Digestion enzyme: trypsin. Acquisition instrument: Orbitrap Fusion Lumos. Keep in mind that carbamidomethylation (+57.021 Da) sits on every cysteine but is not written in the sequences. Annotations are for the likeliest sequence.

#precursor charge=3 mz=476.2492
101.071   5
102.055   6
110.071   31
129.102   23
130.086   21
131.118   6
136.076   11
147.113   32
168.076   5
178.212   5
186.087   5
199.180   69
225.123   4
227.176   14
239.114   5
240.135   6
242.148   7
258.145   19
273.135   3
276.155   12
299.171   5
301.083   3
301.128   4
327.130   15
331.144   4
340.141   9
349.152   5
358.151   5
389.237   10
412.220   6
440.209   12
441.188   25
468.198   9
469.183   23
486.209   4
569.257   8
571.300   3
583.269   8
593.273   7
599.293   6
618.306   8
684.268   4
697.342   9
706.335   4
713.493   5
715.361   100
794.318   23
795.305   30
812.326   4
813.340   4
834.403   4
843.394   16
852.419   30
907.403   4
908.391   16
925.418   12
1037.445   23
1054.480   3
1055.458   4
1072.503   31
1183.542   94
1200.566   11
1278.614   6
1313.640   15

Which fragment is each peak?
- y6, 715.361
- y10-NH3, 1183.542
- a2, 199.180
- y1, 147.113
- imm H, 110.071
- y9, 1072.503
- y7, 852.419
- y1-H2O, 129.102
- y1-NH3, 130.086
- y2-H2O, 258.145
- internal-PND, 327.130
- y11, 1313.640
- b2, 227.176
- y2, 276.155
- imm Y, 136.076
- y10, 1200.566
- y3, 389.237
- y6-H2O, 697.342
- internal-PNDIE, 569.257
- y5, 618.306
- internal-LQ, 242.148
- imm E, 102.055
- internal-QGY, 349.152
- internal-GYH, 358.151
- imm Q, 101.071
- internal-LQG, 299.171
- internal-QG, 186.087
- internal-QGYH, 486.209
- y7-H2O, 834.403
- internal-YH, 301.128
- internal-YH-CO, 273.135
- y9-H2O, 1054.480

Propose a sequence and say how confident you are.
{"LLQGYHPNDIEK": 0.99}

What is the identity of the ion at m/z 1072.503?
What appears at m/z 1072.503 is y9, namely the last 9 residues (GYHPNDIEK), charge 1+.

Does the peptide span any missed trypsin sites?
No missed cleavages.

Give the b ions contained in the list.
b2.

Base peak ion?
Peak at m/z 715.361, assigned y6: the last 6 residues (PNDIEK), charge 1+.